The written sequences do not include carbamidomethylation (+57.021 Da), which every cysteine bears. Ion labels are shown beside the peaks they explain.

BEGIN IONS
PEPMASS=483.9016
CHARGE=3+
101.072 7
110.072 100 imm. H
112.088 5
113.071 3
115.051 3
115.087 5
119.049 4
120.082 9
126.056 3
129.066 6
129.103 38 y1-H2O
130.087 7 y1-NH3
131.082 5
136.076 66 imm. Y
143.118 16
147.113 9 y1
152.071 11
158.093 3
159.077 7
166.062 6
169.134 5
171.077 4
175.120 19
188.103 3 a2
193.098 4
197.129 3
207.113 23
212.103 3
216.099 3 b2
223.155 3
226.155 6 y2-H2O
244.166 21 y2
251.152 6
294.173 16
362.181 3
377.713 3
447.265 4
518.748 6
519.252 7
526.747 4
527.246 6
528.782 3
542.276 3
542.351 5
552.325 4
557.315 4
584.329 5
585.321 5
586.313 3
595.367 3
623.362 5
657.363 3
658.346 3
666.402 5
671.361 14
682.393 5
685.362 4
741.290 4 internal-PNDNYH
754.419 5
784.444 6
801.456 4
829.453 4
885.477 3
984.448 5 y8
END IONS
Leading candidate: NTIHPNDNYHPK 90%
Molecular formula: C63H92N20O20 | Bond coverage: 4 of 11 | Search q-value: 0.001 | Observed mass: 1448.683 Da | Order not shown by the fragments: N1-T2, I3-H4, P5-H10

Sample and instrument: The sample was prepared from Neurospora crassa. Conditions of this sample: strain: FGSC 2489; genotype: wild type; medium: Vogel's salts, pre-grown on 2% sucrose; treatment: cellobiose; dose: 0.5%; time: 2 minute. Digested with trypsin. The spectra were recorded on Q Exactive.